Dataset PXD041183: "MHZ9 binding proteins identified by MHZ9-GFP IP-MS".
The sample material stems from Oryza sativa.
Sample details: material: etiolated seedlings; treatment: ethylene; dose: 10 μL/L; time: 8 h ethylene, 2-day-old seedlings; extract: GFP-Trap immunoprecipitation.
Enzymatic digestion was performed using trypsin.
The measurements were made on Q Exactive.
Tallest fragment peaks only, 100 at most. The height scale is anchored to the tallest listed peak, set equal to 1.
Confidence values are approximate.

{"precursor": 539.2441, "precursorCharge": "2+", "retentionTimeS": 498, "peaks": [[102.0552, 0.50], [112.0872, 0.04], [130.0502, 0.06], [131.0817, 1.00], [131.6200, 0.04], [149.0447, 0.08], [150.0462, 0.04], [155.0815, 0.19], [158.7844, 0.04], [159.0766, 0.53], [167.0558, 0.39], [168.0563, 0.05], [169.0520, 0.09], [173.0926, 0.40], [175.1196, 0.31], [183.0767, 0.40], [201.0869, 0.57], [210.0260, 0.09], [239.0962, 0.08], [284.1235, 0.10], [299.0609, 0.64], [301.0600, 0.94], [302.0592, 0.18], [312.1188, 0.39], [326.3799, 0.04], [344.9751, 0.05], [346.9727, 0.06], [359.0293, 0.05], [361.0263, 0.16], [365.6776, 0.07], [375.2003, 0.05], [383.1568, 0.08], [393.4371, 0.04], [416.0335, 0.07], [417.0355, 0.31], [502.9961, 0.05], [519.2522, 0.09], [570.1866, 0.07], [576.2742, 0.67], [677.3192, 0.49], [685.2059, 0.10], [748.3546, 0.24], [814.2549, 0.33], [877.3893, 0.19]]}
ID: EAEATGGSAER (prob. 99%)
Calculated mass: 1076.4734 Da | Precursor error: +0.2 ppm | Share of listed intensity explained: 58% | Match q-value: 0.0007 | Taxon: Oryza sativa | Observed mass: 1076.474 Da | Order not shown by the fragments: E1-A2, G7-S8, A9-E10
Peak annotations: 131.08 (internal TG-28), 576.27 (y(6)), 201.09 (b(2)), 159.08 (internal TG), 102.06 (a(1)), 677.32 (y(7)), 173.09 (a(2)), 183.08 (b(2)-18), 312.12 (b(3)-18), 175.12 (y(1)), 748.35 (y(8)), 877.39 (y(9)), 519.25 (y(5)), 383.16 (b(4)-18), 365.68 (y(8)-18^2), 375.20 (y(3)), 112.09 (immonium R-17)